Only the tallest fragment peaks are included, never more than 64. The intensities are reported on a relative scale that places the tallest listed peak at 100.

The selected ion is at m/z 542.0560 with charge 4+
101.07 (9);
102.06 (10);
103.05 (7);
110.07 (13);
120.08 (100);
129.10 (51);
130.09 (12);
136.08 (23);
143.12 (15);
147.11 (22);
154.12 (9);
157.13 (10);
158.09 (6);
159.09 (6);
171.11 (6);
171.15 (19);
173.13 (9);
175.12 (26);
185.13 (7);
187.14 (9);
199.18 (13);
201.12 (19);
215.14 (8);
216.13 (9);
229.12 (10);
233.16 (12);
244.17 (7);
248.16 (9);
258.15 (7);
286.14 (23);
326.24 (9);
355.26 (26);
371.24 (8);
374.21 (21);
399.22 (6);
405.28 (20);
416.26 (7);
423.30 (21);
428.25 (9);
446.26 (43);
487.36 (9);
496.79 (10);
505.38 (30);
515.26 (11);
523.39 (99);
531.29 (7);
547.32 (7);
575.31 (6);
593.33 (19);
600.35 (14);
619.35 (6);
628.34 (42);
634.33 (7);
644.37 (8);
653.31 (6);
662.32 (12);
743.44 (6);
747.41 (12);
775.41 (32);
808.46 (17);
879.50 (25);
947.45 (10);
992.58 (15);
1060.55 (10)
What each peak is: y1 +K at 147.11 | y2 +T at 248.16 | y4 +PT at 446.26 | y5 +F at 593.33 | y7 +SK at 808.46 | y8 +A at 879.50 | y9 +L at 992.58 | y9++ at 496.79 | b2 +IT at 215.14 | b3 +R at 371.24 | b5 +QE at 628.34 | b6 +F at 775.41 | b9 +IDG at 1060.55 | y1-H2O at 129.10 | y1-NH3 at 130.09 | y4-H2O at 428.25 | y5-H2O at 575.31 | a2 at 187.14 | a5 at 600.35 | a6 at 747.41 | internal-IDG at 286.14 | internal-IDGI at 399.22 | internal-TRQE at 515.26 | imm(Q) at 101.07 | imm(E) at 102.06 | imm(F) at 120.08
Candidates, best first:
  ITRQEFIDGILASKFPTTK	99%
Elemental formula: C99H161N25O29; Backbone bonds with an ion: 12 of 18; Taxon: Homo sapiens

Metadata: The sample was sourced from Homo sapiens. The enzyme used for digestion was trypsin. Frag. method: HCD.